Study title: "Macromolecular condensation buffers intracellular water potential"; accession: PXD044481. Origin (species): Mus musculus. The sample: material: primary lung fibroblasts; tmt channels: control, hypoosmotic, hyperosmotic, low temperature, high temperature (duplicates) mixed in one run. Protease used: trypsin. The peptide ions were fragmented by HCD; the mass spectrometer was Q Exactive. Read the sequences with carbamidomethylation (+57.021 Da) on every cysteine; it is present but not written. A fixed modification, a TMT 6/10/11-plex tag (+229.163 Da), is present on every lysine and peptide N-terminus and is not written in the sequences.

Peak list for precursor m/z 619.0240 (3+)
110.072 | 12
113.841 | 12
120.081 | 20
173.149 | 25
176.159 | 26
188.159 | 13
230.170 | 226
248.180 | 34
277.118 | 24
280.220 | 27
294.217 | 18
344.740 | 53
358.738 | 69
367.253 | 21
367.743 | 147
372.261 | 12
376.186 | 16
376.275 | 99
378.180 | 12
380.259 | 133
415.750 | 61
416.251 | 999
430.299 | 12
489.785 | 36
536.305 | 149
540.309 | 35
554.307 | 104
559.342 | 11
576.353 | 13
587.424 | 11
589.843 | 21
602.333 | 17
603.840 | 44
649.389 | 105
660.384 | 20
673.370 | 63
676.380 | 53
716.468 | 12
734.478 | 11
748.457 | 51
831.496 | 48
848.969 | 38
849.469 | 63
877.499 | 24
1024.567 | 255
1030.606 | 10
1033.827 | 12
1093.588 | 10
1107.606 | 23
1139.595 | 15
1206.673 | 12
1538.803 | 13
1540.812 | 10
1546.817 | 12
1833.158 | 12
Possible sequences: {"KEN(deam)FEVLCK": "very high"}
Formula: C75[13C]12H142N15[15N]3O23S | Matched intensity: 70% | Bond coverage: 8 of 8 | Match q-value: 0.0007 | Organism: Bos taurus | Observed mass: 1854.050 Da | Order taken from the database: none
Labelled peaks:
mz,ion
120.08,imm. F
230.17,cleaved tag
277.12,internal-FE
294.22,b1^2
358.74,b2^2
376.19,internal-FEV
376.28,y1
416.25,b3^2
489.79,b4^2
536.31,y2
554.31,b5^2
587.42,b1
603.84,b6^2
649.39,y3
660.38,b7^2
716.47,b2
748.46,y4
831.50,b3
877.50,y5
1024.57,y6
1107.61,b5
1139.60,y7
1206.67,b6